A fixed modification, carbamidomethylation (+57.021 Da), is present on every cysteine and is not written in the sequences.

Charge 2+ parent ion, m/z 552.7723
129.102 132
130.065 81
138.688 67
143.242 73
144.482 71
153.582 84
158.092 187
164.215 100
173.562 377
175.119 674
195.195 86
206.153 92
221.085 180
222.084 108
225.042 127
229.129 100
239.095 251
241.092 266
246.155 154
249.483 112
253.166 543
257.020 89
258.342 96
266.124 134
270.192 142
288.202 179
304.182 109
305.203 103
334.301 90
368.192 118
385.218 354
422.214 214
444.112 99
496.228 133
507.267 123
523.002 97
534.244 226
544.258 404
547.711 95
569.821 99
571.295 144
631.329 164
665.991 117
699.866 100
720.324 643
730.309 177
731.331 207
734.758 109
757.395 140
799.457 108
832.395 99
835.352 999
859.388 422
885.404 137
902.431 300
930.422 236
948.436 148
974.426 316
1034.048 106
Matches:
  LRDWCQAR	99%
Modified residues: only the fixed ones | Molecular formula: C46H73N17O13S | Mass error: +0.5 ppm | Measured neutral mass: 1103.530 Da | Stretches of unproven order: none
Peak identities: 158.092 is y1-NH3; 175.119 is y1; 229.129 is y2-NH3; 246.155 is y2; 253.166 is b2-NH3; 270.192 is b2; 368.192 is b3-NH3; 385.218 is b3; 496.228 is y7++; 534.244 is y4; 544.258 is p-NH3++; 571.295 is b4; 720.324 is y5; 731.331 is b5; 835.352 is y6; 859.388 is b6; 902.431 is a7; 930.422 is b7; 974.426 is y7-NH3

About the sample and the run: Protease used: trypsin. What were the spectra measured on? Orbitrap Fusion.